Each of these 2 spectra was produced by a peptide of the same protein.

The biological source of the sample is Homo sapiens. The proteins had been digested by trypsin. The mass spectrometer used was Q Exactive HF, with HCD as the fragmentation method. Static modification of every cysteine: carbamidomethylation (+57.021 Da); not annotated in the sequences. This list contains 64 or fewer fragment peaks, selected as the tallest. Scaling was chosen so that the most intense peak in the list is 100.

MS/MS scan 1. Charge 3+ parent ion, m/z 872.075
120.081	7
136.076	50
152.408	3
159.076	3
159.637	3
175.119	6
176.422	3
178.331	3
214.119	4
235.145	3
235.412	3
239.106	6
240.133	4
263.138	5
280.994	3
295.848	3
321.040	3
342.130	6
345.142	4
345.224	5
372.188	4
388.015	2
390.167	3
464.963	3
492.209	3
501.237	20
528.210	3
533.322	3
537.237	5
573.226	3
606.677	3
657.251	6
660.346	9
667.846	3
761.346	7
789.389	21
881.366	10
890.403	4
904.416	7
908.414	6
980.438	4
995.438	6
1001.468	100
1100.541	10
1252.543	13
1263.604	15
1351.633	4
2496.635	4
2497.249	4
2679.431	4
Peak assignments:
  175.119 y1 +R
  345.224 y3 +VA
  660.346 y5 +WE
  789.389 y6 +E
  904.416 y7 +D
  1001.468 y8 +P
  501.237 y8^2+
  1100.541 y9 +V
  1263.604 y10 +Y
  159.076 b2 +AS
  372.188 b4 +VN
  761.346 b7 +PEY
  908.414 b8 +F
  995.438 b9 +S
  1252.543 b12 +AAD
  240.133 b3-H2O
  890.403 b8-H2O
  214.119 int VN
  235.145 int VY-CO
  263.138 int VY
  342.130 int PDE
  345.142 int SAAD
  390.167 int PEY
  528.210 int PDEW
  537.237 int PEYF
  657.251 int PDEWE
  120.081 F immonium
  136.076 Y immonium
Assignment: ASVNPEYFSAADVYVPDEWEVAR, very strong, 99%

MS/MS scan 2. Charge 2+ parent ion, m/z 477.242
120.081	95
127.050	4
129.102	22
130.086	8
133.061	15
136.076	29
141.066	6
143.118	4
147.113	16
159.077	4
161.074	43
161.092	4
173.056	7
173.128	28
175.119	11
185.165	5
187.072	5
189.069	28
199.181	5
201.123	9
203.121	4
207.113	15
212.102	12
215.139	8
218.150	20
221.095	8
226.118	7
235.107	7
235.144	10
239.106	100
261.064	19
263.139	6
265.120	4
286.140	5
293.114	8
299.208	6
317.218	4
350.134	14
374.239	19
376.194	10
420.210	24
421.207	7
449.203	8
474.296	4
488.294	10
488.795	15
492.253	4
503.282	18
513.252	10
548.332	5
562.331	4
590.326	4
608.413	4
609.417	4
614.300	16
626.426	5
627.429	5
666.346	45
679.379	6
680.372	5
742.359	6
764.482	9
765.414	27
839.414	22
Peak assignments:
  147.113 y1 +K
  218.150 y2 +A
  317.218 y3 +V
  374.239 y4 +G
  503.282 y5 +E
  666.346 y6 +Y
  765.414 y7 +V
  189.069 b2 +GM
  129.102 y1-H2O
  130.086 y1-NH3
  201.123 y2-NH3
  299.208 y3-H2O
  161.074 a2
  286.140 int EGV
  350.134 int YEG
  449.203 int VYEG
  136.076 Y immonium
Assignment: GMVYEGVAK, very strong, 99%

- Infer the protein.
  Insulin-like growth factor 1 receptor (IGF1R, P08069).

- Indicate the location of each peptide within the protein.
  ASVNPEYFSAADVYVPDEWEVAR (974-996), GMVYEGVAK (1011-1019).

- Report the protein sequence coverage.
  2%, that is 32 of 1367 residues.